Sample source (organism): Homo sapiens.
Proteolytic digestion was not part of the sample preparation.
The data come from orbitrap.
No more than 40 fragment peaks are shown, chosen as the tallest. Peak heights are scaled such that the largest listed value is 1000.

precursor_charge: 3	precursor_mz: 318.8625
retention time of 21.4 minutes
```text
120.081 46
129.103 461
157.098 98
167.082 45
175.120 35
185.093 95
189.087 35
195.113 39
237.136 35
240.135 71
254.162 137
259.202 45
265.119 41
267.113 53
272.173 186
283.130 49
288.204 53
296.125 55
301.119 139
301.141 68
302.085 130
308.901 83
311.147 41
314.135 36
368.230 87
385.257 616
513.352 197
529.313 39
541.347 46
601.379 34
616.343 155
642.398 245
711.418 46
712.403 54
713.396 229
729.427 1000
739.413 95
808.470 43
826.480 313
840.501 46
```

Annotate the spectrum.
  729.43 y6
  385.26 y3
  826.48 y7
  642.40 y5
  513.35 y4
  254.16 internal PR
  157.10 b3^2+
  185.09 internal PS
  368.23 y3-17
  296.13 internal PSE-18
  712.40 y6-17
  288.20 y2
  711.42 y6-18
  167.08 internal PS-18
  808.47 y7-18
  314.14 internal PSE

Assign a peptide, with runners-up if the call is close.
KPSEKPRL
ID confidence: 0.99

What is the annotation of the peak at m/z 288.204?
What appears at m/z 288.204 is y2, namely the last 2 residues (RL), charge 1+.

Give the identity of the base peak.
You are looking at y6 at m/z 729.427, which corresponds to the last 6 residues (SEKPRL), charge 1+.